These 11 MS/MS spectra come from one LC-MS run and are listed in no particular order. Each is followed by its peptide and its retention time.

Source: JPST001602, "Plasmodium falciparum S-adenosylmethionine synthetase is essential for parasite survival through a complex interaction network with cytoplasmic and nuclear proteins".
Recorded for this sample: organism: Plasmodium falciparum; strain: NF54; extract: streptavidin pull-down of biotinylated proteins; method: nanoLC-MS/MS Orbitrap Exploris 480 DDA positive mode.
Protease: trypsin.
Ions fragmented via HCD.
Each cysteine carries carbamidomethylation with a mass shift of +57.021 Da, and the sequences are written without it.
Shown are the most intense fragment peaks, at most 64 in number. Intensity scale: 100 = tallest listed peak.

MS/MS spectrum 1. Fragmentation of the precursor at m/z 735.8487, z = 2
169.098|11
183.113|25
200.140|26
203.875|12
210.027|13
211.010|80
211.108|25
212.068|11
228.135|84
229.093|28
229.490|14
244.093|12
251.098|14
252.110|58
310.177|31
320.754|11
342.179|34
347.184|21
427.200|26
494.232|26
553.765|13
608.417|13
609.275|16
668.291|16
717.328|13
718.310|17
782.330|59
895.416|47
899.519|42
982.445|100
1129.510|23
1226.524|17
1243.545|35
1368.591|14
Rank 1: LNNFSINNEDYK
Chance of being right: 0.99
Peaks accounted for:
a2 200.140
b2-NH3 211.108
b2 228.135
NN internal 229.093
NE internal 244.093
y2 310.177
b3 342.179
y5 668.291
y6 782.330
y7 895.416
y8 982.445
y9 1129.510
y10-NH3 1226.524
y10 1243.545
RT (min): 24.2

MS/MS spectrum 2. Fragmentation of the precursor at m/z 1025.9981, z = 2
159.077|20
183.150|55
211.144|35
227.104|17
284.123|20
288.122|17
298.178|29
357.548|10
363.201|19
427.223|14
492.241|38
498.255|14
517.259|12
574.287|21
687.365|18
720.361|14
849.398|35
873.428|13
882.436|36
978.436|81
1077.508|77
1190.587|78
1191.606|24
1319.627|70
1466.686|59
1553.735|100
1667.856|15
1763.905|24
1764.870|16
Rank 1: TGEPLSFELVEELDETSR
Chance of being right: 0.99
Peaks accounted for:
b2 159.077
PL-CO internal 183.150
PL internal 211.144
EP internal 227.104
GEP internal 284.123
b3 288.122
PLS internal 298.178
y3 363.201
y4 492.241
b5 498.255
PLSFE internal 574.287
y6 720.361
y7 849.398
y15-H2O 2+ 873.428
y15 2+ 882.436
y8 978.436
y9 1077.508
y10 1190.587
y11 1319.627
y12 1466.686
y13 1553.735
y15 1763.905
RT (min): 40.6

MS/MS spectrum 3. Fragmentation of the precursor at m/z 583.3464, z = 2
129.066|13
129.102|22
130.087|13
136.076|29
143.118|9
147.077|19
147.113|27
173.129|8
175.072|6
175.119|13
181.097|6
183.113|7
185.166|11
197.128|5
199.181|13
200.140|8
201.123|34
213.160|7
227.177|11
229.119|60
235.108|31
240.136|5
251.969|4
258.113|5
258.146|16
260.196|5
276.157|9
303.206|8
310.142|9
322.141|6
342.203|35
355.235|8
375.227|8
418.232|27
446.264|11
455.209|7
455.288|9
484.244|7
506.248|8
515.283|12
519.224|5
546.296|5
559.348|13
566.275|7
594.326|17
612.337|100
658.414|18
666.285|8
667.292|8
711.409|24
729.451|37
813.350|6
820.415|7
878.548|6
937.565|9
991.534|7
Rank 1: VELLVPPN(deam)GVK
Chance of being right: 0.98
Peaks accounted for:
y1-H2O 129.102
y1-NH3 130.087
y1 147.113
LV-CO internal 185.166
VP internal 197.128
LL-CO internal 199.181
a2 201.123
LV internal 213.160
LL internal 227.177
b2 229.119
y5 2+ 258.146
y3 303.206
PPN(deam) internal 310.142
b3 342.203
y4 418.232
b4 455.288
y5 515.283
y6 612.337
y7 711.409
RT (min): 30.7

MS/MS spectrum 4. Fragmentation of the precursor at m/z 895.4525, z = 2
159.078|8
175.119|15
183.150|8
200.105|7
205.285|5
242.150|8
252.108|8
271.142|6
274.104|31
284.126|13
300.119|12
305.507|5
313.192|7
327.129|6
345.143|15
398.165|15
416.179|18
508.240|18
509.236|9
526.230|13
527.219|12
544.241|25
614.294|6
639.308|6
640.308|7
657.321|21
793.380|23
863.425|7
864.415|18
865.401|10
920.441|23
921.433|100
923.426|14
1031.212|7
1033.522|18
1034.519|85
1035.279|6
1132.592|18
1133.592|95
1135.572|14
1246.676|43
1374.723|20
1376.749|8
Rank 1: TGDAAQIVIGAGIN(deam)MAMR
Chance of being right: 0.95
Peaks accounted for:
b2 159.078
y1 175.119
AQ internal 200.105
QI internal 242.150
AAQ internal 271.142
b3 274.104
AQI internal 313.192
b4-H2O 327.129
b4 345.143
b5-H2O 398.165
b5 416.179
y4 508.240
b6-H2O 526.230
b6-NH3 527.219
b6 544.241
b7-H2O 639.308
b7-NH3 640.308
b7 657.321
y7 793.380
y8 864.415
y9 921.433
y10 1034.519
y11 1133.592
y12 1246.676
y13 1374.723
RT (min): 39.6

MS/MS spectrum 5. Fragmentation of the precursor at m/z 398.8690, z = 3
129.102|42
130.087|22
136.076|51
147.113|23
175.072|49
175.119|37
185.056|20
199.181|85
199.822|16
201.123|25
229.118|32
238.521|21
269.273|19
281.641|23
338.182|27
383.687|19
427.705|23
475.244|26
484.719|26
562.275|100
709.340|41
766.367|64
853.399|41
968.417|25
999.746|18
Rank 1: LLDSGFSHYR
Chance of being right: 0.99
Peaks accounted for:
immonium Y 136.076
y1 175.119
a2 199.181
LD-CO internal 201.123
LD internal 229.118
y4 2+ 281.641
y2 338.182
y6 2+ 383.687
y3 475.244
y8 2+ 484.719
y4 562.275
y5 709.340
y6 766.367
y7 853.399
y8 968.417
RT (min): 22.9

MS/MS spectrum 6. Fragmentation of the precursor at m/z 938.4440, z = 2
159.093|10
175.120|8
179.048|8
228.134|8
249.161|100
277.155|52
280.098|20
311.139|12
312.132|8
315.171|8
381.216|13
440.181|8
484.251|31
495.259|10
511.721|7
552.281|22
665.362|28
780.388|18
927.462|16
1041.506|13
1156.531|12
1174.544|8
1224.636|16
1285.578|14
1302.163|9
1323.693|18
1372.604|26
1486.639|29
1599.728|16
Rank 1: YILNSEDNFDLGNFSK
Chance of being right: 0.99
Peaks accounted for:
LN internal 228.134
a2 249.161
b2 277.155
y3 381.216
y4 495.259
y5 552.281
y6 665.362
y7 780.388
y8 927.462
y9 1041.506
y10 1156.531
y11 1285.578
y12 1372.604
y13 1486.639
y14 1599.728
RT (min): 34.5

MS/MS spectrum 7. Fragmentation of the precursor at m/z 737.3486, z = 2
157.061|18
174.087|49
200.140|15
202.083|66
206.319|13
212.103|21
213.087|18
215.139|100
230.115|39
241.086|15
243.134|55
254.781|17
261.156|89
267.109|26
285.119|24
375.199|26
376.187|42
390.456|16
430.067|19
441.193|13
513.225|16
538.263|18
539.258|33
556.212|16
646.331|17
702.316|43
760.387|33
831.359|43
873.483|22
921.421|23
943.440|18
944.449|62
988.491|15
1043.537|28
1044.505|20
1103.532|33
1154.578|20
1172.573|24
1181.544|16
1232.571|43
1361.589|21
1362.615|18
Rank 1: NSTQVIEYYN(deam)NK
Chance of being right: 0.90
Peaks accounted for:
a2 174.087
b2 202.083
y2 261.156
b3-H2O 285.119
y3 376.187
b5-NH3 513.225
y4 539.258
YYN(deam)N internal 556.212
y5 702.316
y6 831.359
y7 944.449
RT (min): 21.7

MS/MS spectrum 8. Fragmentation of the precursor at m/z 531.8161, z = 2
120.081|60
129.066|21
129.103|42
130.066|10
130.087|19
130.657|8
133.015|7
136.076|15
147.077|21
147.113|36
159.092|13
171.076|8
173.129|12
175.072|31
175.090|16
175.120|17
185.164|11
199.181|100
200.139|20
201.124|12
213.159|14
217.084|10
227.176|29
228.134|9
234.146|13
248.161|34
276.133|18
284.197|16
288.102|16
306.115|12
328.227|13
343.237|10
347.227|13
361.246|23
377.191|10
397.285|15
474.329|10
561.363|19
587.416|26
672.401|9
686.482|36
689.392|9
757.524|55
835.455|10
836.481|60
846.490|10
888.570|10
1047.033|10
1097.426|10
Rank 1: SSMAVLLLTK
Chance of being right: 0.99
Peaks accounted for:
y1-H2O 129.103
y1-NH3 130.087
a2 147.077
y1 147.113
b2 175.072
y2 248.161
AVL internal 284.197
b3-H2O 288.102
b3 306.115
LLT internal 328.227
y3-H2O 343.237
y3 361.246
AVLL internal 397.285
y4 474.329
y5 587.416
y6 686.482
y7 757.524
y8 888.570
RT (min): 34.4

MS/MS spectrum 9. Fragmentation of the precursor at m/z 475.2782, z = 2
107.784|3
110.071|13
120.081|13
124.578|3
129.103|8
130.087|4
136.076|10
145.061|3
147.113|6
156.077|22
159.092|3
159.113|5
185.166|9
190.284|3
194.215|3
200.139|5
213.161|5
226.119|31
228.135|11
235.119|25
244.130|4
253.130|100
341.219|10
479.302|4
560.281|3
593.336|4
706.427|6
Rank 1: GSVLNLIPH
Chance of being right: 0.99
Peaks accounted for:
immonium H 110.071
b2 145.061
y1 156.077
VL-CO internal 185.166
LN-CO internal 200.139
VL internal 213.161
b3-H2O 226.119
LN internal 228.135
y2-H2O 235.119
b3 244.130
y2 253.130
LNL internal 341.219
y4 479.302
y5 593.336
y6 706.427
RT (min): 35.5

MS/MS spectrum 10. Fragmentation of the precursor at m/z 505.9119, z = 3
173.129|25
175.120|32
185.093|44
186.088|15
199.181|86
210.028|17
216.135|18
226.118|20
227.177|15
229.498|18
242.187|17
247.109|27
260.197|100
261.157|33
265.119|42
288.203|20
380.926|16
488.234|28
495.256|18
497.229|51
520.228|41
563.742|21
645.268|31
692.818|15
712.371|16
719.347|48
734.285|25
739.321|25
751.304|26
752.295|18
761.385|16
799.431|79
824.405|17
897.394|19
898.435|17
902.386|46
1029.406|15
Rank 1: LLYSHYEDAYNK
Chance of being right: 0.99
Peaks accounted for:
a2 199.181
b2 227.177
y2 261.157
y4 495.256
y8 2+ 520.228
y9 2+ 563.742
y10 2+ 645.268
y11-H2O 2+ 692.818
y6 739.321
y7 902.386
RT (min): 21.6

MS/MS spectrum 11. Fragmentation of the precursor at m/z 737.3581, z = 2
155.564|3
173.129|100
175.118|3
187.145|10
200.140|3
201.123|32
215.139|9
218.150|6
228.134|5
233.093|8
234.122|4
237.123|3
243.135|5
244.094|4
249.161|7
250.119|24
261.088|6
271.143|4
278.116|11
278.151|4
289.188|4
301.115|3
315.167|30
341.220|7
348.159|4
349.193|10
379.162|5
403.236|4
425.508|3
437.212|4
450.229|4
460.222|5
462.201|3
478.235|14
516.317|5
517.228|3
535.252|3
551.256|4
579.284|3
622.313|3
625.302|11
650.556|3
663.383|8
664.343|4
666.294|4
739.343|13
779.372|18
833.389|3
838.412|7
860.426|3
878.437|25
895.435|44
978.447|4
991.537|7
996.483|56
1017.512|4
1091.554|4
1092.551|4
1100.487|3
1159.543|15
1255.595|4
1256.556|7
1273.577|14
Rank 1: SINYTGVNFEAMK
Chance of being right: 0.99
Peaks accounted for:
a2 173.129
IN-CO internal 200.140
b2 201.123
IN internal 228.134
NY-CO internal 250.119
GVN internal 271.143
NY internal 278.116
y2 278.151
b3 315.167
y3 349.193
NYT internal 379.162
b4-H2O 460.222
NFEA internal 462.201
b4 478.235
b5 579.284
y5 625.302
y6 739.343
y7 838.412
y8 895.435
b9 996.483
y10 1159.543
y11-H2O 1255.595
y11-NH3 1256.556
y11 1273.577
RT (min): 30.2